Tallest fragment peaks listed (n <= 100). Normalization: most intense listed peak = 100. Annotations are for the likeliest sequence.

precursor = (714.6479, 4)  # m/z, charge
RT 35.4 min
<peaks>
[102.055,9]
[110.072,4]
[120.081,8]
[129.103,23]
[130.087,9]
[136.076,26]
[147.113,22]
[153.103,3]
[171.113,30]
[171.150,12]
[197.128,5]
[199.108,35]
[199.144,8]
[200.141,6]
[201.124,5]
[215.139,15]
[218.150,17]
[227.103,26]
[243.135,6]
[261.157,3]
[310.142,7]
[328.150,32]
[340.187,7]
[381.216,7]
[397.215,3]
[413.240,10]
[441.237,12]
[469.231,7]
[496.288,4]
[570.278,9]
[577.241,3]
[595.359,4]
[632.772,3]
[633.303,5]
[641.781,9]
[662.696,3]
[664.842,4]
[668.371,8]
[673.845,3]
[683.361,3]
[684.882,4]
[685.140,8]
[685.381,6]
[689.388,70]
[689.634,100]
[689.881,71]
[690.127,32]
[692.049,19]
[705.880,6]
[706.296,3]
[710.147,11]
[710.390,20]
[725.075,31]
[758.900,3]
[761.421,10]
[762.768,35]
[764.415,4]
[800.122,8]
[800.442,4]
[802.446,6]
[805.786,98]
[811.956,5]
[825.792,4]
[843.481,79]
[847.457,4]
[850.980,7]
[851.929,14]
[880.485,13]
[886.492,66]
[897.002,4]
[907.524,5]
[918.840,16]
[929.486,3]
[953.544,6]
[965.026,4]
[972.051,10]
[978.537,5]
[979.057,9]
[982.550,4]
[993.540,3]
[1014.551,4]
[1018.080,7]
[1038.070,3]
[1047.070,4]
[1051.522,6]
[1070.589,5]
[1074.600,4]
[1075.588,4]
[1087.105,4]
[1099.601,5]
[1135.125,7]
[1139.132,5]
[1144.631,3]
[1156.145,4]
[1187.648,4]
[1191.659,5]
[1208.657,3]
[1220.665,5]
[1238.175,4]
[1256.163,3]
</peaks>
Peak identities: imm(E) at 102.055; y1-H2O at 129.103; y1-NH3 at 130.087; imm(Y) at 136.076; y1 at 147.113; a2 at 171.113; internal-LT-H2O at 197.128; b2 at 199.108; y2-H2O at 200.141; y2-NH3 at 201.124; internal-LT at 215.139; y2 at 218.150; internal-PE at 227.103; internal-EI at 243.135; b3-H2O at 310.142; b3 at 328.150; internal-PEI at 340.187; y3 at 381.216; a4 at 413.240; b4 at 441.237; internal-PEIE at 469.231; b5 at 570.278; internal-PIRDL at 595.359; y17+++ at 668.371; b6 at 683.361; y24++++ at 689.388; y24++++ isotope at 689.634; y24++++ 2nd isotope at 689.881; y24++++ 3rd isotope at 690.127; y18+++ at 692.049; precursor-H2O++++ at 710.147; precursor-NH3++++ at 710.390; y19+++ at 725.075; y13++ at 761.421; y20+++ at 762.768; b20+++ at 764.415; y21+++ at 805.786; b22+++ at 825.792; y22+++ at 843.481; y23+++ at 886.492; y24+++ at 918.840; y17-NH3++ at 993.540; y19++ at 1087.105; y20-NH3++ at 1135.125; b22++ at 1238.175
Top candidate: TPEIEIVAPIRDLNLTRTEEIAYAK
Estimated confidence: 0.99
PTMs: none | Chemical formula: C127H211N33O41 | Error: +6.5 ppm | Matched intensity: 78% | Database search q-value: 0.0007 | Source protein: Argininosuccinate synthase (argG, P61527) | Taxon: Methanococcus maripaludis | Neutral mass: 2854.562 Da | Order not fixed by the main ion series: P9-D12, L13-E20, I21-A22

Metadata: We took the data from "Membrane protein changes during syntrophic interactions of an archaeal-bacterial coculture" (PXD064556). Species in the dataset: Nitratidesulfovibrio vulgaris str. Hildenborough and Methanococcus maripaludis S2. Sample details: treatment: monoculture; material: whole cells; medium: CCMA medium, anaerobic, 37 °C; time: stationary phase. Cleavage enzyme: trypsin. These are HCD spectra acquired on Orbitrap Exploris 480.